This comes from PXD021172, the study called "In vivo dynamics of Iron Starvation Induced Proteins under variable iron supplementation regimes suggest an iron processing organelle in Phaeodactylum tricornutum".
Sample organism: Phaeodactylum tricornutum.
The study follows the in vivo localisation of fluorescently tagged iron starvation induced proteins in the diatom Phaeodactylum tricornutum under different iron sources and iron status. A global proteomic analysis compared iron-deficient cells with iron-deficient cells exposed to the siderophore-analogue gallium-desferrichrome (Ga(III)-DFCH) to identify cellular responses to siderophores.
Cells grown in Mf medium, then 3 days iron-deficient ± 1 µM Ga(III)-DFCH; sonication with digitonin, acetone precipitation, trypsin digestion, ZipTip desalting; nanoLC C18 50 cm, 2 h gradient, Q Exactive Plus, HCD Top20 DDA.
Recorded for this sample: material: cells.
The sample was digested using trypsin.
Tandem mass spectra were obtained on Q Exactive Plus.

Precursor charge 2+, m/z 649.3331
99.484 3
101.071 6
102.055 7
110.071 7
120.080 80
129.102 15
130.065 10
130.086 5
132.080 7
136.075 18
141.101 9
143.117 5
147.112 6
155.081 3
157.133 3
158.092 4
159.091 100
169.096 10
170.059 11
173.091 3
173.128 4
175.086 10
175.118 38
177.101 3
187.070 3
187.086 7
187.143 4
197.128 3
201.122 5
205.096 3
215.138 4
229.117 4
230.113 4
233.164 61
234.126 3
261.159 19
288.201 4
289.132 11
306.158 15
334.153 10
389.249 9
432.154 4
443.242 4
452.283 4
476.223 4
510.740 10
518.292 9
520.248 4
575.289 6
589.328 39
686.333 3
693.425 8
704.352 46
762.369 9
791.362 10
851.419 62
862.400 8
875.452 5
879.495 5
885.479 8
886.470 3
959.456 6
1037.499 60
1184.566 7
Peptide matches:
1. LFWFDAETLR (secure, 99%)
Intensity explained: 69%
Bond coverage: 9 of 9
Protein: SURF1-like protein (PHATRDRAFT_bd1384, B7S471)
Protein's organism: Phaeodactylum tricornutum
Observed mass: 1296.652 Da
Fragment ions:
ion	m/z
imm. E	102.055
imm. F	120.080
y(1)-NH3	158.092
imm. W	159.091
y(1)	175.118
DA internal	187.070
TL-CO internal	187.143
TL-H2O internal	197.128
TL internal	215.138
a(2)	233.164
b(2)	261.159
y(2)	288.201
FW-CO internal	306.158
FW internal	334.153
y(3)	389.249
y(8)-NH3^2+	510.740
y(4)	518.292
y(5)	589.328
y(6)	704.352
y(7)	851.419
y(8)	1037.499
y(9)	1184.566